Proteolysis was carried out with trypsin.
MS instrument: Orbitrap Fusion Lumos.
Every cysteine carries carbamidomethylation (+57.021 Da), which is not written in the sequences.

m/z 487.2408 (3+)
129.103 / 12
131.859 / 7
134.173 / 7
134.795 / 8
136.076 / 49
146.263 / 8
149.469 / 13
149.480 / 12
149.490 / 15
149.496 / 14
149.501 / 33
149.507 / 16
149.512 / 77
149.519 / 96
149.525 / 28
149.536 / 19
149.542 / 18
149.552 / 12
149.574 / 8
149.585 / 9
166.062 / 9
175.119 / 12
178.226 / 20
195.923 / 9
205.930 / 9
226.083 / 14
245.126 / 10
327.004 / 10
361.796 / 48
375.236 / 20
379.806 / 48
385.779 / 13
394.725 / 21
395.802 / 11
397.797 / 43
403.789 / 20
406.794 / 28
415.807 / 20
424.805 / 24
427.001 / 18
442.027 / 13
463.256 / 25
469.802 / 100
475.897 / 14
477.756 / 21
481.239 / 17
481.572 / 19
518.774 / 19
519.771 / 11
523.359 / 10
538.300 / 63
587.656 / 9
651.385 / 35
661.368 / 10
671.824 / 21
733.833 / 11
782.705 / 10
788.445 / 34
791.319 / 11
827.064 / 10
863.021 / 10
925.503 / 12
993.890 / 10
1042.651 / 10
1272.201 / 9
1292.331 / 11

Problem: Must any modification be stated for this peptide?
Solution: No, nothing to report.

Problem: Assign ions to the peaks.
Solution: 175.12 y1 | 375.24 y3 | 538.30 y4 | 651.39 y5 | 788.45 y6 | 394.73 y6^2+ | 925.50 y7 | 463.26 y7^2+ | 245.13 y2-NH3 | 518.77 y8-NH3^2+ | 226.08 b2-H2O | 791.32 b6-H2O | 481.24 prec-H2O^3+ | 136.08 imm(Y) | 481.57 prec-H2O^3+ M+1

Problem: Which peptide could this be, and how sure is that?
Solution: ENYQHHIYLSR (confidence 99%)

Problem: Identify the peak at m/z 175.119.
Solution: That peak, m/z 175.119, is y1: the last residue (R), charge 1+.

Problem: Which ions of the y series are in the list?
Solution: y1, y3, y4, y5, y6 and y7.

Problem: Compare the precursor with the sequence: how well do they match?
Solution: theoretical_mz=487.2407; error=+0.1 ppm.